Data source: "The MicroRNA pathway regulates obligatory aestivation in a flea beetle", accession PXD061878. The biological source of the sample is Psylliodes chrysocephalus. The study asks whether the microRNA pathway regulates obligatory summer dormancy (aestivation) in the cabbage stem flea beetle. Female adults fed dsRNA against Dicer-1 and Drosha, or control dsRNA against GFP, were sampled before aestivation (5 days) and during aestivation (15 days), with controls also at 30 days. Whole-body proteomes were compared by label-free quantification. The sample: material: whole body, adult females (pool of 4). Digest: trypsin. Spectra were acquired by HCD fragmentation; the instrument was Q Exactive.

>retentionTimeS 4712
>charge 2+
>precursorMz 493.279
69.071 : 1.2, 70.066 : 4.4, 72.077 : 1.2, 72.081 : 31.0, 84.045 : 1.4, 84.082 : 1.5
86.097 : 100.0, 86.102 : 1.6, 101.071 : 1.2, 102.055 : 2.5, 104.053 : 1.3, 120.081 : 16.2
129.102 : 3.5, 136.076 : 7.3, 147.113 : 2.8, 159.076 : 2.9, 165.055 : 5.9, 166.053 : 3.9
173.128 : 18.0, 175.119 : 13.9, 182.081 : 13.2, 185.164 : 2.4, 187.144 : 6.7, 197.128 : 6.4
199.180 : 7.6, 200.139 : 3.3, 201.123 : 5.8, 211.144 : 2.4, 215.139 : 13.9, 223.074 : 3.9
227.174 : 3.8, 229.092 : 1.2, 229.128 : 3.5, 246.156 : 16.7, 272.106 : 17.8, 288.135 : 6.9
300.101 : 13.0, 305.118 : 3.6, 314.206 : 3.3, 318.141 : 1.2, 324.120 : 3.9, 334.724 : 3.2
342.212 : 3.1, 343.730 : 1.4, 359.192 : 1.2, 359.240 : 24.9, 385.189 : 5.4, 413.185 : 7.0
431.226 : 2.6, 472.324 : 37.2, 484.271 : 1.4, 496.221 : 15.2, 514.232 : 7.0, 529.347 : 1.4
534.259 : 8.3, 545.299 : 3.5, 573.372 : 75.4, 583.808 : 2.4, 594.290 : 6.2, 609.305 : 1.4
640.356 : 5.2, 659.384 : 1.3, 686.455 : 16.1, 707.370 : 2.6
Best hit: C[+39.9949]GVITLLAR, probability 70%; or something else, probability 30%
Measured neutral mass: 984.543 Da
Fragment assignments: immonium V at 72.081, immonium L/I at 86.097, y1 at 175.119, internal IT-CO at 187.144, internal IT-H2O at 197.128, internal LL-CO at 199.180, internal IT at 215.139, internal LL at 227.174, y2-NH3 at 229.128, y2 at 246.156, a3 at 272.106, b3 at 300.101, internal VIT at 314.206, y6-H2O^2 at 334.724, y3-NH3 at 342.212, y6^2 at 343.730, y3 at 359.240, a4 at 385.189, b4 at 413.185, y4 at 472.324, precursor-H2O^2 at 484.271, b5-H2O at 496.221, b5 at 514.232, y5 at 573.372, b6-H2O at 609.305, y6 at 686.455